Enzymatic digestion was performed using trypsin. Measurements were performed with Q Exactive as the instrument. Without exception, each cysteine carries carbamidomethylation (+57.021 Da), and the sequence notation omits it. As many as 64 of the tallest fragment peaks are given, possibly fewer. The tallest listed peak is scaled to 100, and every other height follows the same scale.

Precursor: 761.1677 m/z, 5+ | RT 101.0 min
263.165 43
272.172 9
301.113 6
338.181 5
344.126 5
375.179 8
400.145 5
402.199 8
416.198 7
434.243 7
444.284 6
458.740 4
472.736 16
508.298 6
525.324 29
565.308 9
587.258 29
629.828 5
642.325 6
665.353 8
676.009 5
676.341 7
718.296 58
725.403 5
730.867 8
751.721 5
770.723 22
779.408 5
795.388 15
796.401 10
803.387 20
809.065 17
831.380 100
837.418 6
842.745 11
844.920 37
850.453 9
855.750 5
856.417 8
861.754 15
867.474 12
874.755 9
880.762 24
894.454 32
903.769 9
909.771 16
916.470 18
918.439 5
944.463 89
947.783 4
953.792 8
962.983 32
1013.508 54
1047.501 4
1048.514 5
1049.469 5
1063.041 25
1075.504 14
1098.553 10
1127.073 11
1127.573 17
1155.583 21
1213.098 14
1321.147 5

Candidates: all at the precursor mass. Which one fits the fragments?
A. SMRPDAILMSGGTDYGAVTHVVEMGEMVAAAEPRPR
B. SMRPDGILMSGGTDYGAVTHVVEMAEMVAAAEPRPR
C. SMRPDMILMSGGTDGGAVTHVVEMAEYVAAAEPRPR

C, which is SMRPDMILMSGGTDGGAVTHVVEMAEYVAAAEPRPR.

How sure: 99%
Fragment matches:
263.165 → y4++
272.172 → y2
301.113 → DGGA internal
338.181 → VTH internal
344.126 → PDM internal
375.179 → b3
416.198 → b7++
434.243 → y8++
472.736 → b8++
508.298 → y4-NH3
525.324 → y4
565.308 → y10++
587.258 → b5
629.828 → y11++
642.325 → y17+++
665.353 → y12++
676.009 → y18+++
676.341 → y18+++ isotope
718.296 → b6
725.403 → y6
730.867 → y13++
751.721 → y21+++
770.723 → y22+++
779.408 → y7-NH3
795.388 → y14++
803.387 → a7
809.065 → y23+++
831.380 → b7
842.745 → y24+++
844.920 → y15++
850.453 → y8-NH3
861.754 → y25+++
867.474 → y8
880.762 → y26+++
894.454 → y16++
909.771 → y27+++
916.470 → a8
944.463 → b8
962.983 → y17++
1013.508 → y18++
1063.041 → y19++
1075.504 → b9
1098.553 → y20++
1127.073 → y21++
1127.573 → y21++ isotope
1155.583 → y22++
1213.098 → y23++